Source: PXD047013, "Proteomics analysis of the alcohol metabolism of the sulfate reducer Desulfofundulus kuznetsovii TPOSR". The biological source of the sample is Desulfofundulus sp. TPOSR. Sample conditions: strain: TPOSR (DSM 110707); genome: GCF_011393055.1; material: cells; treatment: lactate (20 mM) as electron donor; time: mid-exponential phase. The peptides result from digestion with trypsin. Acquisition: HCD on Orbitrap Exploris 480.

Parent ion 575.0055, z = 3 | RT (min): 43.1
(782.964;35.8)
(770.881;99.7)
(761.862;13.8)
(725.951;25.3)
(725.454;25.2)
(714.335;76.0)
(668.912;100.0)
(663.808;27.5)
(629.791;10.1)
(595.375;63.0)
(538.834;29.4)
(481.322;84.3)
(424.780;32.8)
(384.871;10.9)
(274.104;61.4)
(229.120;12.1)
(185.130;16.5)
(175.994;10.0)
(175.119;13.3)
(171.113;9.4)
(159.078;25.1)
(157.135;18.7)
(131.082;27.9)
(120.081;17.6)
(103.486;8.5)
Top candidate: SADLFIDLPPLRLPR (prob. 99%)
Mods: none | Molecular formula: C80H131N21O21 | Intensity explained: 65% | Cleavages seen: 8 of 14 | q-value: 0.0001 | Source protein: Ferrous iron transport protein B (SAMN02745219_02510, A0A1M6J5A2) | Precursor neutral mass: 1721.995 Da
Assigned peaks:
* 120.08 = imm(F)
* 131.08 = a2
* 159.08 = b2
* 175.12 = y1
* 229.12 = internal DL
* 274.10 = b3
* 424.78 = y7(2+)
* 481.32 = y8(2+)
* 538.83 = y9(2+)
* 595.38 = y10(2+)
* 668.91 = y11(2+)
* 725.45 = y12(2+)
* 725.95 = y12(2+) 13C
* 782.96 = y13(2+)